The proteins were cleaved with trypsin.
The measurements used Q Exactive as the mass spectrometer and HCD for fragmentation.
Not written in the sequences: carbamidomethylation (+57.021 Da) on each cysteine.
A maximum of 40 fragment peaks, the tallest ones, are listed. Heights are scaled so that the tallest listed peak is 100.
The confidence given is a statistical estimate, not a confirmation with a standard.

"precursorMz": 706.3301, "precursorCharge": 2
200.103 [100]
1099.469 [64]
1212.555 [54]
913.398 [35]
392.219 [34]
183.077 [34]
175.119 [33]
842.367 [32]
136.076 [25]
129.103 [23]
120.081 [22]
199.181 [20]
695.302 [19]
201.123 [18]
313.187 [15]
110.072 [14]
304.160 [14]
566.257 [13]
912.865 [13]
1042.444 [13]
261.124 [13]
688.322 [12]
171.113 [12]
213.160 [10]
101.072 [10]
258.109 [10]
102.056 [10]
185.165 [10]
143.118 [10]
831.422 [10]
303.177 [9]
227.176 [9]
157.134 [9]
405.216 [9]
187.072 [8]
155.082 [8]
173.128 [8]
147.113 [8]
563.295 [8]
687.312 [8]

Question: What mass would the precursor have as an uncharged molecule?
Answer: 1410.646 Da, calculated as (m/z − 1.00728) × 2.

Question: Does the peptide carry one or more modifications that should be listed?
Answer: No modification to report.

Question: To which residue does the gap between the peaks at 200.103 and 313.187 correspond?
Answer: The distance between the peaks is 113.084, which fits the residue mass of leucine or isoleucine (L/I), 113.084.

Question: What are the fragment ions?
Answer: 200.103: b2, 1099.469: y9, 1212.555: y10, 913.398: y7, 183.077: b2-NH3, 842.367: y6, 120.081: Imm-F, 695.302: y5, 313.187: b3, 304.160: y2, 566.257: y4, 1042.444: y8, 171.113: internal LG, 101.072: Imm-Q, 258.109: internal GEA, 102.056: Imm-E, 143.118: internal LG-CO, 187.072: internal GE

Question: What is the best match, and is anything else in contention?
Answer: AQLGEAFEFDRE
How sure: 0.99

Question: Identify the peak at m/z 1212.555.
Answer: Assignment for m/z 1212.555: y10, i.e. the last 10 residues (LGEAFEFDRE), charge 1+.